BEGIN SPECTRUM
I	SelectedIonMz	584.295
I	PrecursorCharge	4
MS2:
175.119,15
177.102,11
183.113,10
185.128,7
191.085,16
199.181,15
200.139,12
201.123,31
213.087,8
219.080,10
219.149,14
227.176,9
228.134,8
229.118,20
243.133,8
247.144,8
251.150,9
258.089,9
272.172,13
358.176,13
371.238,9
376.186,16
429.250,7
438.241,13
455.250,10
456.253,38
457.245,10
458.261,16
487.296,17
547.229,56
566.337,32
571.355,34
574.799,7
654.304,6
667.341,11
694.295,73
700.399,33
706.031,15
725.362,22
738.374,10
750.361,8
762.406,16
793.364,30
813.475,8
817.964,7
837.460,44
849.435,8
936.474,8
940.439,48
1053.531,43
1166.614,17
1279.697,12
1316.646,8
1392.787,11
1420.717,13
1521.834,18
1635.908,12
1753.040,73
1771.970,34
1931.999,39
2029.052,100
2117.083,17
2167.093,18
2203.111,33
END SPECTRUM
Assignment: MSSPC(cam)HIELILSEHETVVPR (confidence 0.99)
Molecular formula: C100H164N28O32S2
Theoretical neutral mass: 2333.1508 Da
Share of listed intensity explained: 39%
From protein: Large ribosomal subunit protein uL22 (NEMVEDRAFT_v1g162224, A7RSF0)
Neutral mass: 2333.151 Da
Residues the ladder does not order: S12-E13, T16-V17
What each peak is: 175.119 -> y1; 191.085 -> a2; 219.080 -> b2; 272.172 -> y2; 371.238 -> y3; 571.355 -> y5; 700.399 -> y6; 706.031 -> y18^3; 750.361 -> int PC(cam)HIEL; 817.964 -> y14^2; 837.460 -> y7; 1053.531 -> y9; 1166.614 -> y10; 1279.697 -> y11; 1392.787 -> y12; 1521.834 -> y13; 1771.970 -> y15; 1931.999 -> y16; 2029.052 -> y17; 2203.111 -> y19

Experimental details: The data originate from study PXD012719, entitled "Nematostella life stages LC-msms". The sample derives from Nematostella vectensis. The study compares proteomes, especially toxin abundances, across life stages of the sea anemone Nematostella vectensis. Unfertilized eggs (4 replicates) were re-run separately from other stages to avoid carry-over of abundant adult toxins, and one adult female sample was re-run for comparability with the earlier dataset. Proteins were subjected to digestion with trypsin. Note that the instrument was Q Exactive. Processing: isotope clusters collapsed and converted to charge 1; other peaks left as measured.